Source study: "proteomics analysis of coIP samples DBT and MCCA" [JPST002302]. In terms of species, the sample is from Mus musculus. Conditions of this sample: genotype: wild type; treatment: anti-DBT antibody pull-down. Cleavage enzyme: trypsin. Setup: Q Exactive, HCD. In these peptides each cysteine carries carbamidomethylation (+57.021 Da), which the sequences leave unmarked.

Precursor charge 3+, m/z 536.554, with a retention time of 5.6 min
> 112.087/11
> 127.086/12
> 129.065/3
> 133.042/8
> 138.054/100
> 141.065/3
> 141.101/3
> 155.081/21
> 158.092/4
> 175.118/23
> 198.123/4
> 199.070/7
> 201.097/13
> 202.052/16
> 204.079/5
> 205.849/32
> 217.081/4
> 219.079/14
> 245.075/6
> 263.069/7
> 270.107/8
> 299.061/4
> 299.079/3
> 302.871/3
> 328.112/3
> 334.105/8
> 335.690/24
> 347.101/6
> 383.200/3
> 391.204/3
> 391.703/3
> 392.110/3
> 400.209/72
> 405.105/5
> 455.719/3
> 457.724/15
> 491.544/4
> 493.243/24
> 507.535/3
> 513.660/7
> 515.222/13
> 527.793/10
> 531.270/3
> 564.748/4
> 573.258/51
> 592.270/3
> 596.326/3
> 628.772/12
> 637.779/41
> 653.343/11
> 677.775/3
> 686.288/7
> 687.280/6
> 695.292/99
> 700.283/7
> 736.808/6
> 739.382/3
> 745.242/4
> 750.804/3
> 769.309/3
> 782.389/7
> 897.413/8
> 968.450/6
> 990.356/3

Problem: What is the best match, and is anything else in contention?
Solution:
* AM[Oxidation]DECADEGGRPQR 99%

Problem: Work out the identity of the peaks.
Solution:
mz,ion
112.087,immonium R-NH3
133.042,immonium C(cam)
155.081,b2-CH4SO+
158.092,y1-NH3+
175.118,y1+
217.081,int(DE-CO)
219.079,b2+
245.075,int(DE)
263.069,int(M[Oxidation]D)
270.107,b3-CH4SO+
334.105,b3+
335.690,y6++
347.101,int(CAD)
383.200,y3-NH3+
391.204,y7-H2O++
392.110,int(M[Oxidation]DE)
400.209,y7++
405.105,int(DEC)
457.724,y8++
493.243,y9++
515.222,prec-CH4SO+++
564.748,y10-NH3++
573.258,y10++
596.326,y5-NH3+
628.772,y11-H2O++
637.779,y11++
653.343,y6-NH3+
686.288,y12-H2O++
695.292,y12++
745.242,b7-CH4SO+
782.389,y7-NH3+
897.413,y8-NH3+
968.450,y9-NH3+

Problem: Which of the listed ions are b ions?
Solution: b2 and b3.

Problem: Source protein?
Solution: Laminin subunit gamma-1 (Lamc1, P02468), residues 34 to 47.